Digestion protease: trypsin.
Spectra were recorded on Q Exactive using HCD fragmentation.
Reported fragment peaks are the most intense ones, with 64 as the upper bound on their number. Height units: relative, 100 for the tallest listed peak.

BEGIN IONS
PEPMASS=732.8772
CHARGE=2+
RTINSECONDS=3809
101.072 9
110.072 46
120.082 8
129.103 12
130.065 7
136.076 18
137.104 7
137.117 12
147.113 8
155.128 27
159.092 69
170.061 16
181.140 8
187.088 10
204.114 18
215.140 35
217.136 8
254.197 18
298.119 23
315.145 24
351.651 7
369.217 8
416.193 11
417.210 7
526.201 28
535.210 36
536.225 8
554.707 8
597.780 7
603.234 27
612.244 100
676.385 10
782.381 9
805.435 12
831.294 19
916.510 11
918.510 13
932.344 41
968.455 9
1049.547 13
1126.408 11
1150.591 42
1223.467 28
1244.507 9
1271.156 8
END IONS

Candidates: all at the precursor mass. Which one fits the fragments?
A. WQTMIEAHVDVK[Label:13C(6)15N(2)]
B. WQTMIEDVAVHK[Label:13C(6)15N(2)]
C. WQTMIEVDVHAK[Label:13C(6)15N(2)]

The answer is A, WQTMIEAHVDVK[Label:13C(6)15N(2)].

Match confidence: confident
Fragment annotation: [(155.128, "y1"), (254.197, "y2"), (369.217, "y3"), (676.385, "y6"), (805.435, "y7"), (918.510, "y8"), (1049.547, "y9"), (1150.591, "y10"), (315.145, "b2"), (416.193, "b3"), (137.117, "y1-H2O"), (298.119, "b2-NH3"), (101.072, "Imm-Q"), (110.072, "Imm-H"), (159.092, "Imm-W")]